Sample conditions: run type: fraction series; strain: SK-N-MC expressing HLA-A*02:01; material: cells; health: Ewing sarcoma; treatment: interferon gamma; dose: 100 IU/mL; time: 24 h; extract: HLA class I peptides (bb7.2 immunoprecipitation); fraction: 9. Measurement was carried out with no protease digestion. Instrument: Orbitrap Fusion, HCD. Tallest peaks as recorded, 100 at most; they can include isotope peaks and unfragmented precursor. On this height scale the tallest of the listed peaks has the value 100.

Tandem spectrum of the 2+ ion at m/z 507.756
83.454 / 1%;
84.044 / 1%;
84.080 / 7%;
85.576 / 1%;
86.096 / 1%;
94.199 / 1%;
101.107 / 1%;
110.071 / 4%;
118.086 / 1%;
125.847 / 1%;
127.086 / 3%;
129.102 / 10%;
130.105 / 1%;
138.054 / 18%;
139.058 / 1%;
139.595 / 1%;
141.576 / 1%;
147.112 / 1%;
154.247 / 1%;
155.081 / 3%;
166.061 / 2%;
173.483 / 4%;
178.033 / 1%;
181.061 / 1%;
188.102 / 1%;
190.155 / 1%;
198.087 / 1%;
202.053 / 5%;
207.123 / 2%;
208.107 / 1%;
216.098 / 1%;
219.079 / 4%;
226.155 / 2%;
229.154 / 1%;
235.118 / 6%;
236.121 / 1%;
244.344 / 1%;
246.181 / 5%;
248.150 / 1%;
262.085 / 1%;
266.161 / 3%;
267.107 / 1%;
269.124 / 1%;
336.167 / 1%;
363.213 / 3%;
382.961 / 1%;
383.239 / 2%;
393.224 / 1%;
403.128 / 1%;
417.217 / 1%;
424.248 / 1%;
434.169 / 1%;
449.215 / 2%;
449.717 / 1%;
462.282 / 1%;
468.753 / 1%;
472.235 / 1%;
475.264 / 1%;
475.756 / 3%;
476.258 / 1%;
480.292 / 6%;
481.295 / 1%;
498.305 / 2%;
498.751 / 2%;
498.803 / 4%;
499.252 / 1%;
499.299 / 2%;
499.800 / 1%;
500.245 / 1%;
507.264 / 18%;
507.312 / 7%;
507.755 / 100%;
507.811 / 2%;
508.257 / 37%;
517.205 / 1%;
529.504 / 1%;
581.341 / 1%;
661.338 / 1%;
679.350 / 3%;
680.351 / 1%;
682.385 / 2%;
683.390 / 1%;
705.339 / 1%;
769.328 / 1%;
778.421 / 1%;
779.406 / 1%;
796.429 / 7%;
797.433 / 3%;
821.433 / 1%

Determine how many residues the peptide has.
The peptide has 9 residues.

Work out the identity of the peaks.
{"118.086": "y(1) +V", "246.181": "y(2) +K", "383.239": "y(3) +H", "480.292": "y(4) +P", "581.341": "y(5) +T", "682.385": "y(6) +T", "796.429": "y(7) +N", "472.235": "y(8)²⁺ +M(ox)", "219.079": "b(2) +AM(ox)", "434.169": "b(4) +NT", "769.328": "b(7) +TPH", "449.215": "b(8)²⁺ +K", "229.154": "y(2)-NH3", "462.282": "y(4)-H2O", "778.421": "y(7)-H2O", "779.406": "y(7)-NH3", "155.081": "b(2)-CH4SO", "269.124": "b(3)-CH4SO", "517.205": "b(5)-H2O", "475.756": "precursor-CH4SO²⁺", "498.751": "precursor-H2O²⁺", "507.755": "precursor²⁺", "336.167": "int(TPH)", "363.213": "int(PHK)", "84.080": "K-NH3 immonium", "101.107": "K immonium", "110.071": "H immonium", "449.717": "b(8)²⁺ isotope", "476.258": "precursor-CH4SO²⁺ isotope", "481.295": "y(4) isotope", "499.252": "precursor-H2O²⁺ isotope", "508.257": "precursor²⁺ isotope", "683.390": "y(6) isotope", "797.433": "y(7) isotope"}

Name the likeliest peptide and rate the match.
AM(ox)NTTPHKV (0.99)